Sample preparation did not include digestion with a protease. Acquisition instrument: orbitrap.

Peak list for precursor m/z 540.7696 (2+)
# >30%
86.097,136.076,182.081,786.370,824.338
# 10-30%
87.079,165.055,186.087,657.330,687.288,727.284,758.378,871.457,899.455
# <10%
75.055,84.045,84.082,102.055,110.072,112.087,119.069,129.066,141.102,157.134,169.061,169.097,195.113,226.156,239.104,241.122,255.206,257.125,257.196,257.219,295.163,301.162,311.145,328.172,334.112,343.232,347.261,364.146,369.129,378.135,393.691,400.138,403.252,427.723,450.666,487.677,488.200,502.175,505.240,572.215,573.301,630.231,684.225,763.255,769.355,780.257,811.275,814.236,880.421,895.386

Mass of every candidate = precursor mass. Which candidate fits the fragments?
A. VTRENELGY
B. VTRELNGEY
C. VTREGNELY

Answer C: VTREGNELY.

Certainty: 99%
Identified fragments: y1 at 182.08; y2 at 295.16; y7 at 880.42; b6 at 657.33; b7 at 786.37; b7^2 at 393.69; b8 at 899.46; b7-NH3 at 769.36; a7 at 758.38; a8 at 871.46; imm. E-H2O at 84.05; imm. L/I at 86.10; imm. E at 102.06; imm. R-NH3 at 112.09; imm. Y at 136.08